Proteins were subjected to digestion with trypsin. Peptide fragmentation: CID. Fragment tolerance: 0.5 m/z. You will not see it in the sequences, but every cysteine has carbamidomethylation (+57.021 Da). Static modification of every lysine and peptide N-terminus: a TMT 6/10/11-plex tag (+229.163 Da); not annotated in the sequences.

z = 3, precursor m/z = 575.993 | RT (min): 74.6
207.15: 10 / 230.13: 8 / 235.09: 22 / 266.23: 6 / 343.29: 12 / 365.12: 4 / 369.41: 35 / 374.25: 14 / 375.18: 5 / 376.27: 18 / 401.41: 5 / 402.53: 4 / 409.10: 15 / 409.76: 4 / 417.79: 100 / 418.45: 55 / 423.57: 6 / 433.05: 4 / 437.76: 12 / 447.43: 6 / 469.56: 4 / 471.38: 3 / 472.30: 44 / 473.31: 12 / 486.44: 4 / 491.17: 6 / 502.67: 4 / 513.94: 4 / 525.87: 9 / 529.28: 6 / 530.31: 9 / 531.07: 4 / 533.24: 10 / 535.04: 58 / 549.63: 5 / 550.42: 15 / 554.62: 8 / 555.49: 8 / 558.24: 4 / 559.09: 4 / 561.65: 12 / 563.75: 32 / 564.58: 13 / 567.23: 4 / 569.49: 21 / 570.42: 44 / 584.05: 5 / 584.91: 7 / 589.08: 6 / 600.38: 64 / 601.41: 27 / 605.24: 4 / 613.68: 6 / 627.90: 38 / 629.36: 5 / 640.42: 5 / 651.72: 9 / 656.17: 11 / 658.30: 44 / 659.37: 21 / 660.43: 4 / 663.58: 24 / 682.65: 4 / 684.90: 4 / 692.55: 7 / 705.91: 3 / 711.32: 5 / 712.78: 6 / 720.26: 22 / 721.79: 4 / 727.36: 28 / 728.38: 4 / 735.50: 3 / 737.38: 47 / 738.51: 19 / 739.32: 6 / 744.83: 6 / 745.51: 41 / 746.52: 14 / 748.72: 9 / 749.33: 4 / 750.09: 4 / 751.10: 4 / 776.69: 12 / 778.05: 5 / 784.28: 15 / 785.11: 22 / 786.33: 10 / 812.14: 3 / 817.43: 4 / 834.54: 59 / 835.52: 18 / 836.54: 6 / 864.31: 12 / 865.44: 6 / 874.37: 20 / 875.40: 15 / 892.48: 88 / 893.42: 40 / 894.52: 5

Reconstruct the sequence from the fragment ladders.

The precursor at m/z 575.993 with charge 3+ has a neutral mass of 1724.957 Da.

y ladder, starting at 19.018 for water plus a proton, read from the C-terminus:
y 472.30: +453.28 = a gap (residues unknown)
y 600.38: +128.08 = Q
y 737.38: +137.00 = H
y 834.54: +97.16 = P
Delta mass, final y ion to intact peptide (MH+): 891.42 = a gap (residues unknown)

b-ion series, N-terminus onward, starting at 1.007 (a proton):
b1 343.29: +342.28 = L/I with the terminal +229.16
b2 529.28: +185.99 = W
b3 658.30: +129.02 = E
b4 745.51: +87.21 = S
b5 892.48: +146.97 = F

What the steps support is LWESFPHQ{453.28}; they leave the rest open. L = Leu or Ile.

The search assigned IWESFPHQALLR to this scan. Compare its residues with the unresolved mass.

ALLR weighs 453.306, for the gap of 453.28.
The whole peptide comes to 1724.957 Da, against 1724.957 measured.

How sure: near certain, 99%
Assignments: {"417.79": "y7^2+", "892.48": "b5", "600.38": "y5", "834.54": "y7", "535.04": "y9^2+", "737.38": "y6", "472.30": "y4", "658.30": "b3", "745.51": "b4", "893.42": "b5 13C", "627.90": "b8^2+", "369.41": "y6^2+", "563.75": "b7^2+", "727.36": "b4-H2O", "601.41": "y5 13C", "663.58": "b9^2+", "659.37": "b3 13C", "874.37": "b5-H2O", "738.51": "y6 13C", "835.52": "y7 13C", "746.52": "b4 13C", "776.69": "b11^2+", "343.29": "b1", "473.31": "y4 13C", "529.28": "b2", "728.38": "b4-H2O 13C"}